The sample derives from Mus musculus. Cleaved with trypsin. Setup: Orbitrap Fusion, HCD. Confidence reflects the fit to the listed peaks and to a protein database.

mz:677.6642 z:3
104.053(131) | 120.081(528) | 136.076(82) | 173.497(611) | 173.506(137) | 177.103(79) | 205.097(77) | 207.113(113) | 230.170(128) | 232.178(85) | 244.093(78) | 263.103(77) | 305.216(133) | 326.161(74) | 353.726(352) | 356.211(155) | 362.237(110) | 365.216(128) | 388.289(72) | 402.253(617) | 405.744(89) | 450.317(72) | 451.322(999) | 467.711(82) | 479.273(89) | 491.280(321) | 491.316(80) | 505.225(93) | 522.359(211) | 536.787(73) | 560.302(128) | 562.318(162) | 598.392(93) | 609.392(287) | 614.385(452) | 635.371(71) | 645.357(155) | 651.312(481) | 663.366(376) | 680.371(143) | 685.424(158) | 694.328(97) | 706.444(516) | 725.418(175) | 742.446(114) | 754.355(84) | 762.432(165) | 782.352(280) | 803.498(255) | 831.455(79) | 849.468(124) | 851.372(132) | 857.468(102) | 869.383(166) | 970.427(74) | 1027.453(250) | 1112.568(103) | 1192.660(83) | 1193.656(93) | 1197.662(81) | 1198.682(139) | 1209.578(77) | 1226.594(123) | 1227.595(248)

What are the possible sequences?
(tmtpro)-GEC(cam)MSTGFDQYK(tmtpro)
Match confidence: 99%

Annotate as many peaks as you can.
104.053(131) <immonium M> | 120.081(528) <immonium F> | 136.076(82) <immonium Y> | 173.497(611) <none> | 173.506(137) <none> | 177.103(79) <none> | 205.097(77) <none> | 207.113(113) <none> | 230.170(128) <none> | 232.178(85) <none> | 244.093(78) <none> | 263.103(77) <none> | 305.216(133) <whole tag> | 326.161(74) <none> | 353.726(352) <none> | 356.211(155) <none> | 362.237(110) <b1> | 365.216(128) <none> | 388.289(72) <none> | 402.253(617) <none> | 405.744(89) <none> | 450.317(72) <none> | 451.322(999) <y1> | 467.711(82) <none> | 479.273(89) <none> | 491.280(321) <b2> | 491.316(80) <none> | 505.225(93) <none> | 522.359(211) <none> | 536.787(73) <none> | 560.302(128) <none> | 562.318(162) <none> | 598.392(93) <none> | 609.392(287) <none> | 614.385(452) <y2> | 635.371(71) <none> | 645.357(155) <none> | 651.312(481) <b3> | 663.366(376) <none> | 680.371(143) <none> | 685.424(158) <none> | 694.328(97) <none> | 706.444(516) <none> | 725.418(175) <y3-NH3> | 742.446(114) <y3> | 754.355(84) <a4> | 762.432(165) <none> | 782.352(280) <b4> | 803.498(255) <none> | 831.455(79) <none> | 849.468(124) <none> | 851.372(132) <b5-H2O> | 857.468(102) <y4> | 869.383(166) <b5> | 970.427(74) <b6> | 1027.453(250) <b7> | 1112.568(103) <none> | 1192.660(83) <none> | 1193.656(93) <none> | 1197.662(81) <none> | 1198.682(139) <none> | 1209.578(77) <none> | 1226.594(123) <none> | 1227.595(248) <none>
Likely also present: (tmtpro)-GEATVSFDDPPSAK(tmtpro), 3+, precursor 677.03. Ions: 522.359 = y2 | 562.318 = b3 | 609.392 = y3 | 663.366 = b4 | 706.444 = y4 | 762.432 = b5 | 803.498 = y5 | 849.468 = b6 | 1226.594 = b9